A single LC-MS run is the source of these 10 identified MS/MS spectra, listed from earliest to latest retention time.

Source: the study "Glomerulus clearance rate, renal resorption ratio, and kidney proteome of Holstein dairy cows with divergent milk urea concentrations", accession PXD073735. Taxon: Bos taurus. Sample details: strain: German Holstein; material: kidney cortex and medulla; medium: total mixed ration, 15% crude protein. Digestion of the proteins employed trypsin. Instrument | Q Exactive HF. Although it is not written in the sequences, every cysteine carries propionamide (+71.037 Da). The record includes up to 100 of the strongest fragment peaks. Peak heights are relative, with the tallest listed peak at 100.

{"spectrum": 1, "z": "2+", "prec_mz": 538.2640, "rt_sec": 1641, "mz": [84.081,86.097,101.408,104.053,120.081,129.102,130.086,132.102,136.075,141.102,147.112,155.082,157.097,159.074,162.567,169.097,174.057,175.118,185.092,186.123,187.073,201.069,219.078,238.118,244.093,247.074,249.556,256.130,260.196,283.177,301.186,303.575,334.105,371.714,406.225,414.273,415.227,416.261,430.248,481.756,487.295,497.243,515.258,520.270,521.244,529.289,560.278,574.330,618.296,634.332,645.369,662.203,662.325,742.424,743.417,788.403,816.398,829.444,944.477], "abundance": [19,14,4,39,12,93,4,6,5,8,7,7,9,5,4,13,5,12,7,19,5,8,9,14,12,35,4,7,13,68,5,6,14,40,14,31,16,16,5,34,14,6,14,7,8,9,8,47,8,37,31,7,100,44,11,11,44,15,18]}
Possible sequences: {"MDSPASAAAVR": 0.99}
PTMs: none
Precursor mass error: +0.6 ppm
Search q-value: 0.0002
Organism: Bos taurus
Neutral mass: 1074.513 Da
Fragment matches: 574.330 y6; 742.424 y8; 371.714 y8++; 104.053 immonium M; 247.074 b2; 645.369 y7; 944.477 y10; 415.227 y9++; 416.261 y4; 829.444 y9; 487.295 y5; 406.225 y9-H2O++; 238.118 internal SPA-H2O; 334.105 b3; 175.118 y1; 219.078 a2; 256.130 internal SPA

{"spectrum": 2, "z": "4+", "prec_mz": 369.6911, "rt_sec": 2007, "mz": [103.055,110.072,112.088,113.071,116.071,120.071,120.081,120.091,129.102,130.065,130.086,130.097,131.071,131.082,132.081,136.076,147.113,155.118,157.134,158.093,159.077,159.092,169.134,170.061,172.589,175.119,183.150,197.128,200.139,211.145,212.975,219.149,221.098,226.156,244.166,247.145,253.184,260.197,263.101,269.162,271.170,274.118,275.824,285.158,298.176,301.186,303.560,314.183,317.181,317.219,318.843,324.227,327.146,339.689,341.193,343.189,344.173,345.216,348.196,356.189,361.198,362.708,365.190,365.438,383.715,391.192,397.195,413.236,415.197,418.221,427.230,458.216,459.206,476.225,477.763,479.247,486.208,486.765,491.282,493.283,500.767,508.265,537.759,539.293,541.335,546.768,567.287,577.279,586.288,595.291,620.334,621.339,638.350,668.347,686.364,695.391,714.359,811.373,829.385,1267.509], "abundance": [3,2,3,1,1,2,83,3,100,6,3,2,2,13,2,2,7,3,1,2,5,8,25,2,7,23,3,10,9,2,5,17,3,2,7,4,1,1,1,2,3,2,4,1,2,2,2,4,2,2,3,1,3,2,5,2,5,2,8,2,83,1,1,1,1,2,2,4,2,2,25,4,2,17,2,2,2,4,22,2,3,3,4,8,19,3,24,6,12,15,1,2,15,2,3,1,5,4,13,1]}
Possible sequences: {"SAKPSRPEFDWR": 0.99}
PTMs: none
Precursor mass error: +2.4 ppm
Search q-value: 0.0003
Organism: Bos taurus
Neutral mass: 1474.735 Da
Fragment matches: 361.198 y2; 120.081 immonium F; 427.230 b8++; 567.287 internal PSRPE; 175.119 y1; 476.225 y3; 595.291 y9++; 131.082 a2; 586.288 y9-H2O++; 200.139 internal AK; 159.092 immonium W; 172.589 y2-NH3++; 714.359 internal PSRPEF; 341.193 internal PSR; 344.173 y2-NH3; 159.077 b2; 314.183 b6++; 458.216 y3-H2O; 537.759 y8-H2O++; 500.767 b9++; 112.088 immonium R-NH3; 546.768 y8++; 158.093 y1-NH3; 269.162 b3-H2O; 343.189 y2-H2O; 397.195 y9+++; 226.156 internal KP; 418.221 b8-H2O++; 365.190 p-H2O++++; 365.438 p-NH3++++; 285.158 b8+++; 362.708 b7++; 263.101 internal FD

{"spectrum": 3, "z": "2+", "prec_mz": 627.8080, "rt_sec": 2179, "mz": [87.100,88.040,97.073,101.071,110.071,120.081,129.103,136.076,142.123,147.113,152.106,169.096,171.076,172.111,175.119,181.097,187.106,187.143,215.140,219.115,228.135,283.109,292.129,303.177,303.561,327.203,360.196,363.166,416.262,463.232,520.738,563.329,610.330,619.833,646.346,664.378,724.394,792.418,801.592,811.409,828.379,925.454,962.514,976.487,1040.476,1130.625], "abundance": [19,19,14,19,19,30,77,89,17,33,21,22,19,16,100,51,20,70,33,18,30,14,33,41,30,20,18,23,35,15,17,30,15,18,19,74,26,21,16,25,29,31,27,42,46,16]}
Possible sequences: {"LTDNM(ox)TFIQR": 0.99}
PTMs: oxidation on M5
Precursor mass error: -4.8 ppm
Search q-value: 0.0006
Organism: Bos taurus
Neutral mass: 1253.601 Da
Fragment matches: 175.119 y1; 664.378 y5; 187.143 a2; 1040.476 y8; 976.487 y8-CH4SO; 303.177 y2; 416.262 y3; 215.140 b2; 925.454 y7; 563.329 y4; 120.081 immonium F; 811.409 y6; 101.071 immonium Q; 88.040 immonium D; 520.738 y8++; 463.232 y7++

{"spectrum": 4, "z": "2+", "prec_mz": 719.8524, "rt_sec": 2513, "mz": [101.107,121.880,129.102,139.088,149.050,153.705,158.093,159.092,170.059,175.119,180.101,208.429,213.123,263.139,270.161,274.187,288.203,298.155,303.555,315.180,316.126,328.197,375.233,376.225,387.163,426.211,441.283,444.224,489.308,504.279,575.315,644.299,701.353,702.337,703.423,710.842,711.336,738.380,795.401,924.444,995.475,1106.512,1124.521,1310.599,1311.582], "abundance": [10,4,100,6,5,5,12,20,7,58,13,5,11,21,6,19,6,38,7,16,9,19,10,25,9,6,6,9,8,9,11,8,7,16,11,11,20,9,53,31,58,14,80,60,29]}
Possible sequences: {"KWEAEGYAESLR": 0.99}
PTMs: none
Precursor mass error: +1.0 ppm
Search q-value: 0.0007
Neutral mass: 1437.690 Da
Fragment matches: 1124.521 y10; 1310.599 y11; 175.119 y1; 995.475 y9; 795.401 y7; 298.155 b2-NH3; 924.444 y8; 159.092 immonium W; 711.336 p-NH3++; 315.180 b2; 1106.512 y10-H2O; 158.093 y1-NH3; 575.315 y5; 710.842 p-H2O++; 101.107 a1; 375.233 y3; 504.279 y4; 316.126 internal WE; 738.380 y6; 387.163 internal WEA; 444.224 b3; 644.299 b5; 426.211 b3-H2O; 288.203 y2

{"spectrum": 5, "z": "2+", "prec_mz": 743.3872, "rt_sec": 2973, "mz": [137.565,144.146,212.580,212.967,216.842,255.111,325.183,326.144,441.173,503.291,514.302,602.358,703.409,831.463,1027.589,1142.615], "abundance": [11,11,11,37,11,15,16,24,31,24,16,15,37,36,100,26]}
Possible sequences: {"GGTGADPVQTVTGGLR": 0.90}
PTMs: none
Precursor mass error: +1.0 ppm
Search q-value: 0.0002
Organism: Bos taurus
Neutral mass: 1484.760 Da
Fragment matches: 1027.589 y10; 703.409 y7; 831.463 y8; 441.173 b6-H2O; 1142.615 y11; 326.144 b5-H2O; 503.291 y5; 514.302 y10++; 255.111 b4-H2O; 602.358 y6

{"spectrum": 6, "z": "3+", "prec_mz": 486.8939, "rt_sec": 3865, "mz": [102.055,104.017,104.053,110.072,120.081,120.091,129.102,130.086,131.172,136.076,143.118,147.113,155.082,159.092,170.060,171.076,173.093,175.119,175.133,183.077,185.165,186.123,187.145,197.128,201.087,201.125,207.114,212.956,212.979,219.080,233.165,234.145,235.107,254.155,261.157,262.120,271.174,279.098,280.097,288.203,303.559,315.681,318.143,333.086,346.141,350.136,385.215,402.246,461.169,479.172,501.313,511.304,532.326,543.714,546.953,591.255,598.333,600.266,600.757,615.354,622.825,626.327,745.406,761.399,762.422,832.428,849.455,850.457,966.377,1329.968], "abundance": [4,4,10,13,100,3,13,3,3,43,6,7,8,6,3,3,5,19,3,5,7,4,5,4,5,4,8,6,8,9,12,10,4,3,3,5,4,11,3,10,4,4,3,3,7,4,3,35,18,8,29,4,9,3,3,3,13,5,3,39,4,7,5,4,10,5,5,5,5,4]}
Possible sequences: {"EAYDMSFNVNLR": 0.99}
PTMs: none
Precursor mass error: -0.7 ppm
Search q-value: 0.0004
Organism: Bos taurus
Neutral mass: 1457.660 Da
Fragment matches: 120.081 immonium F; 136.076 immonium Y; 615.354 y5; 402.246 y3; 501.313 y4; 175.119 y1; 461.169 b4-H2O; 598.333 y5-NH3; 279.098 internal YD; 104.053 immonium M; 288.203 y2; 762.422 y6; 219.080 internal MS; 207.114 internal AY-CO; 479.172 b4; 346.141 b3-H2O; 262.120 internal FN; 832.428 y7-NH3; 850.457 y7 isotope; 849.455 y7; 183.077 b2-H2O; 201.087 b2; 745.406 y6-NH3; 173.093 a2; 235.107 internal AY; 102.055 a1; 271.174 y2-NH3; 350.136 internal AYD; 385.215 y3-NH3

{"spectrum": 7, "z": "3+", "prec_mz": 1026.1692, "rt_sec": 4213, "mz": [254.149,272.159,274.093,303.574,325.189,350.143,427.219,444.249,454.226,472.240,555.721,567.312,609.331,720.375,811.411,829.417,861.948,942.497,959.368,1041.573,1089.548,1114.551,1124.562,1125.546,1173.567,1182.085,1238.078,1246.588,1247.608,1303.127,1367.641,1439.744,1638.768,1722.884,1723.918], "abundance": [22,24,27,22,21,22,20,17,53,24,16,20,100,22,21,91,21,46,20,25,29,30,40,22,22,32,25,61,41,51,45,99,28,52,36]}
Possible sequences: {"LGTAEIEDAMADHPSVPETAVIGYPHDIK": 0.90}
PTMs: none
Precursor mass error: -0.0 ppm
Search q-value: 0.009
Organism: Bos taurus
Neutral mass: 3075.486 Da
Fragment matches: 609.331 y5; 1439.744 y13; 829.417 y7; 1246.588 y23++; 454.226 b5-H2O; 1722.884 y16; 1303.127 y24++; 942.497 y8; 1367.641 y25++; 1182.085 y22++; 1238.078 y23-NH3++; 1041.573 y9; 472.240 b5; 272.159 b3; 1173.567 y22-NH3++; 720.375 y13++; 350.143 internal DHP; 254.149 b3-H2O; 811.411 y7-H2O; 861.948 y16++; 325.189 b4-H2O; 427.219 internal VPET; 567.312 b6-H2O

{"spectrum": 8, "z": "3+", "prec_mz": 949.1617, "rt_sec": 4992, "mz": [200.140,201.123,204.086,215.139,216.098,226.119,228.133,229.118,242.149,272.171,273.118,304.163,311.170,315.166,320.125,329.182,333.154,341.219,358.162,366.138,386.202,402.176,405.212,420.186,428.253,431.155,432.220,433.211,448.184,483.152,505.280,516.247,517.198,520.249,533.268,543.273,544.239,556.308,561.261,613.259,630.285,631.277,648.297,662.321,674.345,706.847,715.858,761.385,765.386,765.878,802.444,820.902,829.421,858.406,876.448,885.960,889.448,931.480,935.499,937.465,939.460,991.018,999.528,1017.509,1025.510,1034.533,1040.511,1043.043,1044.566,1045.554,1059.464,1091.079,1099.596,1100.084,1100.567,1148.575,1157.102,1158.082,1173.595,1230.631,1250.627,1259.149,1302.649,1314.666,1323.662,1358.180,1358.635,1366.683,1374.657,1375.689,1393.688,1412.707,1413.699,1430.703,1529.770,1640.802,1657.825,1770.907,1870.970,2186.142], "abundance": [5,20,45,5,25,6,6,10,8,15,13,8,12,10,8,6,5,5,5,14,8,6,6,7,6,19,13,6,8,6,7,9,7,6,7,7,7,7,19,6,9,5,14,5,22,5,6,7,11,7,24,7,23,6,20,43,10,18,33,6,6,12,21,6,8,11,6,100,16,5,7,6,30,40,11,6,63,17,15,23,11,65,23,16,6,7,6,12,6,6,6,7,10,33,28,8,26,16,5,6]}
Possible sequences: {"ISQGFDISQVLQVQEELEKLEQER": 0.99}
PTMs: none
Precursor mass error: +4.5 ppm
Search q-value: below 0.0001
Organism: Bos taurus
Neutral mass: 2844.463 Da
Fragment matches: 1043.043 y17++; 1259.149 y21++; 1157.102 y19++; 885.960 y14++; 1430.703 y11; 935.499 y15++; 1099.596 y18++; 1529.770 y12; 1657.825 y13; 216.098 internal SQ; 802.444 y6; 1302.649 y10; 1230.631 y20++; 829.421 y13++; 674.345 y5; 999.528 y16++; 201.123 b2; 561.261 y4; 931.480 y7; 1314.666 y22-NH3++; 1770.907 y14; 1044.566 y8; 1173.595 y9; 648.297 b6; 432.220 y3; 273.118 internal SQG; 311.170 b3-H2O; 991.018 y16-NH3++; 1366.683 y23++; 1034.533 y17-NH3++; 765.386 y12++; 1250.627 y21-NH3++; 229.118 internal DI; 1413.699 y11-NH3; 315.166 internal SQV; 516.247 b5-NH3; 630.285 b6-H2O; 304.163 y2; 320.125 internal GFD; 448.184 internal QGFD; 386.202 b4; 1640.802 y13-NH3; 242.149 internal LQ; 544.239 y4-NH3; 420.186 internal SQGF; 533.268 b5; 1358.180 y23-NH3++; 1412.707 y11-H2O; 761.385 b7; 820.902 y13-NH3++; 228.133 internal QV; 715.858 y11++; 1091.079 y18-NH3++; 1148.575 y19-NH3++; 329.182 b3; 200.140 internal QV-CO; 631.277 b6-NH3; 333.154 internal QGF; 706.847 y11-H2O++; 341.219 internal QVL

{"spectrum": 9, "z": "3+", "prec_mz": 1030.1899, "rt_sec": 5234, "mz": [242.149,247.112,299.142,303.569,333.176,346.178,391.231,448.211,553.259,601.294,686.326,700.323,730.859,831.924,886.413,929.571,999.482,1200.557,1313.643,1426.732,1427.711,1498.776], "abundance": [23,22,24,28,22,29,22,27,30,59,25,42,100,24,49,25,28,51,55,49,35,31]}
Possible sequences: {"M(ox)VVGASGGTQITTSTALAIINSLWFGYDAK": 0.90}
PTMs: oxidation on M1
Precursor mass error: -3.5 ppm
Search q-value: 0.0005
Organism: Bos taurus
Neutral mass: 3087.548 Da
Fragment matches: 1313.643 y11; 1200.557 y10; 1426.732 y12; 886.413 y7; 700.323 y6; 553.259 y5; 346.178 b3; 999.482 y8; 242.149 internal QI; 247.112 b2; 333.176 y3

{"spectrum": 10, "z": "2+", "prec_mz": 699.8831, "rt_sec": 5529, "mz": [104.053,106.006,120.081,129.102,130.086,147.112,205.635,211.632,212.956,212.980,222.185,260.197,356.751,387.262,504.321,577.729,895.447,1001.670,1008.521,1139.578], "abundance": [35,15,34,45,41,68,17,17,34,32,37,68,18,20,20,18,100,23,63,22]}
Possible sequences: {"IQTIQCHLMLK": 0.90}
PTMs: only the fixed ones
Precursor mass error: -0.5 ppm
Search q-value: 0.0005
Organism: Bos taurus
Neutral mass: 1397.752 Da
Fragment matches: 895.447 b7; 260.197 y2; 147.112 y1; 1008.521 b8; 129.102 y1-H2O; 130.086 y1-NH3; 104.053 immonium M; 1139.578 b9; 504.321 y4